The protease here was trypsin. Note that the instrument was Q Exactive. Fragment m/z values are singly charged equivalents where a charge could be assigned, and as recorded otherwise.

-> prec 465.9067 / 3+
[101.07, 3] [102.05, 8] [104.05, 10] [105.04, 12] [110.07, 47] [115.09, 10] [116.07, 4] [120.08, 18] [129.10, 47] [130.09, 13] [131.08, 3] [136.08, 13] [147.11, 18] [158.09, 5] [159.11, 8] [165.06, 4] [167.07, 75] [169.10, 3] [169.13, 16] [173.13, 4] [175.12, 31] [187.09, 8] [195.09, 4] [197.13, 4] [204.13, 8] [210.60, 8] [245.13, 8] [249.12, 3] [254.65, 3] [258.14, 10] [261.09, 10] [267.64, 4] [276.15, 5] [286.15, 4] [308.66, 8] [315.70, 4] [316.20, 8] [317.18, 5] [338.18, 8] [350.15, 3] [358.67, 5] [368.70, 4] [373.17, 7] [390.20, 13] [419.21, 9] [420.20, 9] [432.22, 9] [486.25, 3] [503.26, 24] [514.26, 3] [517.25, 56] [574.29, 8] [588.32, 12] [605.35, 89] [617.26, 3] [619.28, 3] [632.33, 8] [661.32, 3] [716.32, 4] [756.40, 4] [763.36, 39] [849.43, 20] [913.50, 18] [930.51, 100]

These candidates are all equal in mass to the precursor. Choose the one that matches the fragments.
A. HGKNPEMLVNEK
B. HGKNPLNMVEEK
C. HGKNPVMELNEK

Result: C, HGKNPVMELNEK. Matches among the b and y ions: 5 for A, 4 for B and 8 for C.

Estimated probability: 99%
Marked peaks: 147.11 [y1], 276.15 [y2], 390.20 [y3], 632.33 [y5], 763.36 [y6], 195.09 [b2], 267.64 [b5 2+], 317.18 [b6 2+], 129.10 [y1-H2O], 130.09 [y1-NH3], 258.14 [y2-H2O], 373.17 [y3-NH3], 187.09 [y3-NH3 2+], 486.25 [y4-NH3], 419.21 [b4-H2O], 420.20 [b4-NH3], 210.60 [b4-NH3 2+], 517.25 [b5-NH3], 308.66 [b6-NH3 2+], 102.05 [immonium E], 104.05 [immonium M], 110.07 [immonium H]